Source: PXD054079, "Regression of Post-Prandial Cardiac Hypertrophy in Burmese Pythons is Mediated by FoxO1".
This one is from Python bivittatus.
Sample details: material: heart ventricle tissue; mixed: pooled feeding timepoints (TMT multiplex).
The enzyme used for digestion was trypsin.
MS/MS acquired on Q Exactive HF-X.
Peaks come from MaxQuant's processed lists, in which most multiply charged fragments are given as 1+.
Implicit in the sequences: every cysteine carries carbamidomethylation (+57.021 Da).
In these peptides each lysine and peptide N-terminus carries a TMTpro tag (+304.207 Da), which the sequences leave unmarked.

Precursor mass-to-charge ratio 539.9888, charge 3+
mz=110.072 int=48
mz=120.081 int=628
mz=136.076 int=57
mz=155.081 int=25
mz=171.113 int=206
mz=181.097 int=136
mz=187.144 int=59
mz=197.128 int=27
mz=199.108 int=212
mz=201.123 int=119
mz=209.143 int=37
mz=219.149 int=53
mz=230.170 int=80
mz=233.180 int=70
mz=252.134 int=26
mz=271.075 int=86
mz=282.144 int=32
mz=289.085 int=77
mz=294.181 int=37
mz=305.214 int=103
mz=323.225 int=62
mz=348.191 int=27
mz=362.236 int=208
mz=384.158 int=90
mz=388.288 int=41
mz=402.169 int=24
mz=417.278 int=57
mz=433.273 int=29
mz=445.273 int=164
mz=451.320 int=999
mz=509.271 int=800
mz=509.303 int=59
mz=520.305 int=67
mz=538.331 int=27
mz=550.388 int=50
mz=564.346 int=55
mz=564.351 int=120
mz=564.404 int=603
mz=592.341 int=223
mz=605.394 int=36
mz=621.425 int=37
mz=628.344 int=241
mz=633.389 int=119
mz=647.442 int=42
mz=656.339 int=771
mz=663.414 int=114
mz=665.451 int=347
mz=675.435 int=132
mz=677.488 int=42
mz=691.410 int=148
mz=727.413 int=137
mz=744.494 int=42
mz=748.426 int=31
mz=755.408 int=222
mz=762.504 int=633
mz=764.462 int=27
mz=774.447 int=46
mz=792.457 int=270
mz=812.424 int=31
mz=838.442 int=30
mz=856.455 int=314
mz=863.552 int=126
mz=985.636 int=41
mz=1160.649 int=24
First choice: GM[+15.9949]FVTPTIK, almost certain
Formula: C62[13C]14H126N12[15N]4O19S; Calculated monoisotopic mass: 1616.9457 Da; Matched intensity: 79%; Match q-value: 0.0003; Neutral mass: 1616.945 Da; Stretches of unproven order: none
Annotated peaks: 120.08 Imm-F | 171.11 internal TP-CO | 181.10 internal TP-H2O | 199.11 internal TP | 201.12 internal VT | 305.21 tag ion | 348.19 internal FVT | 362.24 b1 | 445.27 b2-CH4SO | 451.32 y1 | 509.27 b2 | 564.40 y2 | 592.34 b3-CH4SO | 628.34 a3 | 647.44 y3-H2O | 656.34 b3 | 665.45 y3 | 691.41 b4-CH4SO | 727.41 a4 | 744.49 y4-H2O | 755.41 b4 | 762.50 y4 | 792.46 b5-CH4SO | 838.44 b5-H2O | 856.46 b5 | 863.55 y5